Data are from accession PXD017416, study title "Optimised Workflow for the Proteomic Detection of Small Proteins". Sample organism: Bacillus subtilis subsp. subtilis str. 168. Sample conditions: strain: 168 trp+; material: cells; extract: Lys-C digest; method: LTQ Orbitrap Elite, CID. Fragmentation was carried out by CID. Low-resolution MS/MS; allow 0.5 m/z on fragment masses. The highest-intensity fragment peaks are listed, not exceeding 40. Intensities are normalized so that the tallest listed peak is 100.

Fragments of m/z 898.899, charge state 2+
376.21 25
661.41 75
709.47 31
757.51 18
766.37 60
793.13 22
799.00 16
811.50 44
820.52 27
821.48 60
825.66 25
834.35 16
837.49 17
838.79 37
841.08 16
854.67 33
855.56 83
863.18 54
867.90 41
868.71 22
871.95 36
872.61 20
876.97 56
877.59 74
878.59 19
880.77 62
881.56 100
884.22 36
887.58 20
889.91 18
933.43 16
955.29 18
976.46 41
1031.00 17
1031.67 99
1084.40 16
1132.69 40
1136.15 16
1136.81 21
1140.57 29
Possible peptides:
- [Carbamyl]-NFASSDTPLC[Carbamidomethyl]PLC[Carbamidomethyl]GSK (prob. 40%)
Precursor neutral mass: 1795.783 Da
Labelled peaks: 661.41: y6+; 821.48: y7+ +C[Carbamidomethyl]; 1031.67: y9+ +PL; 1132.69: y10+ +T; 820.52: y15++; 376.21: b3+ +[Carbamyl]-NFA; 766.37: b7+; 976.46: b9+ +PL; 889.91: precursor-H2O++